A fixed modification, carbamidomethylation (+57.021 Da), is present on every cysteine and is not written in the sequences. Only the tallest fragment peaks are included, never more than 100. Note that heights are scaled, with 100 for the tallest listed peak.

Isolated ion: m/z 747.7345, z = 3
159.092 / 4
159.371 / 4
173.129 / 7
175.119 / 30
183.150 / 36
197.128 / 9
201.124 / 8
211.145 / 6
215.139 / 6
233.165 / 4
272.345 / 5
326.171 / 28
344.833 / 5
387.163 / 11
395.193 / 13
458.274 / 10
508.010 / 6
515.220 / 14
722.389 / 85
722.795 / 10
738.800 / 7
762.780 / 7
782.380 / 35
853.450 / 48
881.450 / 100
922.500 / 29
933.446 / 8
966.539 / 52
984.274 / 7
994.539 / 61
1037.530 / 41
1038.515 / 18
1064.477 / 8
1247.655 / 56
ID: RDDQPIGVIPIDSIYTPVSR
Conf.: confident, 99%
Other contenders: none
Mods: none
Molecular formula: C99H161N27O32
Monoisotopic mass: 2240.1801 Da
Bond coverage: 10 of 19
Observed mass: 2240.182 Da
Residues the ladder does not order: R1-D3, P5-G7, P10-I11, S13-I14, Y15-T16, P17-S19
Peak assignments:
m/z 175.119: y1 +R
m/z 458.274: y4 +PVS
m/z 722.389: y6 +YT
m/z 922.500: y8 +SI
m/z 1037.530: y9 +D
m/z 1247.655: y11 +PI
m/z 387.163: b3 +RDD
m/z 515.220: b4 +Q
m/z 782.380: b7 +PIG
m/z 881.450: b8 +V
m/z 994.539: b9 +I
m/z 853.450: a8
m/z 966.539: a9
m/z 173.129: internal SI-CO
m/z 183.150: internal PI-CO
m/z 197.128: internal PV
m/z 201.124: internal SI
m/z 211.145: internal PI
m/z 326.171: internal PID

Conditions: Protease: trypsin.